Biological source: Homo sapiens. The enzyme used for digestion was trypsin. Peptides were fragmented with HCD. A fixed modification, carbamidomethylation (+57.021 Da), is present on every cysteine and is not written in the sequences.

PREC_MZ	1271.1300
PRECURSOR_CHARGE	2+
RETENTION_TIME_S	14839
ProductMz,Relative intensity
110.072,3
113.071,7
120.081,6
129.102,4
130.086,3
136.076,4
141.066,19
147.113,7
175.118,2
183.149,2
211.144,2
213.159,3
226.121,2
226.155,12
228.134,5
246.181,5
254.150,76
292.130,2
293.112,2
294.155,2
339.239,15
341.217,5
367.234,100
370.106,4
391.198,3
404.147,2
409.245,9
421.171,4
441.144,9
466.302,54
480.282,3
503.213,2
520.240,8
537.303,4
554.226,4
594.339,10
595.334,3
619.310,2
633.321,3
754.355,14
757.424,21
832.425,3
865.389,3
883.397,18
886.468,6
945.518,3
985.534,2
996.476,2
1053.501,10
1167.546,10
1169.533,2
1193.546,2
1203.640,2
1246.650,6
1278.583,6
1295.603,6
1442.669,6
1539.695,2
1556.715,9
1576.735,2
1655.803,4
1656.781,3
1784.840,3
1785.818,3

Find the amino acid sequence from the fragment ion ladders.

The precursor ion (m/z 1271.1300, charge 2+) has a neutral mass of 2540.245 Da.

Take water plus a proton (19.018) as the start and read the y series from the C-terminus:
y1 147.113: +128.095 = K
y2 246.181: +99.068 = V
y3 409.245: +163.064 = Y
y4 480.282: +71.037 = A
y5 537.303: +57.021 = G
y7 754.355: +217.052 = perhaps C(+57.02) + G (order unknown)
y8 883.397: +129.042 = E
y9 996.476: +113.079 = L/I
y10 1053.501: +57.025 = G
y11 1167.546: +114.045 = N
y12 1295.603: +128.057 = Q
y13 1442.669: +147.066 = F
y14 1556.715: +114.046 = N
y16 1784.840: +228.125 = perhaps D + L/I, or E + V (order unknown)
Last y -> MH+ (whole peptide): 756.41 = unidentified residues

Reading from the N-terminal end, the b series starts at a proton (1.007):
b1 141.066: +140.059 = P with the terminal +43.01
b2 254.150: +113.084 = L/I
b3 367.234: +113.084 = L/I
b4 466.302: +99.068 = V
b6 757.424: +291.122 = perhaps Q + Y (order unknown)
b7 886.468: +129.044 = E
b8 985.534: +99.066 = V
b10 1246.650: +261.116 = perhaps F + N (order unknown)

Sequence with mass gaps: [Carbamyl]-PLLV[gap 291.122]EVNFQNGLE[gap 217.052]GAYVK. Each L may be isoleucine.

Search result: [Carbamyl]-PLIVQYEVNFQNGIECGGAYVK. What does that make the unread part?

The gap of 291.122 is QY, calculated 291.122.
The gap of 217.052 is C[Carbamidomethyl]G, calculated 217.052.
Peptide mass: 2540.237 Da (calculated).

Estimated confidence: 99%
Identified fragments: 147.113 is y1 | 246.181 is y2 | 409.245 is y3 | 480.282 is y4 | 537.303 is y5 | 754.355 is y7 | 883.397 is y8 | 996.476 is y9 | 1053.501 is y10 | 1167.546 is y11 | 1295.603 is y12 | 1442.669 is y13 | 1556.715 is y14 | 1784.840 is y16 | 141.066 is b1 | 254.150 is b2 | 367.234 is b3 | 466.302 is b4 | 757.424 is b6 | 886.468 is b7 | 985.534 is b8 | 1246.650 is b10 | 129.102 is y1-H2O | 130.086 is y1-NH3 | 865.389 is y8-H2O | 1278.583 is y12-NH3 | 1539.695 is y14-NH3 | 113.071 is a1 | 226.155 is a2 | 339.239 is a3 | 213.159 is internal IV | 228.134 is internal VQ | 292.130 is internal QY | 293.112 is internal YE | 341.217 is internal IVQ | 391.198 is internal VQY | 421.171 is internal QYE | 520.240 is internal VQYE | 120.081 is F immonium | 136.076 is Y immonium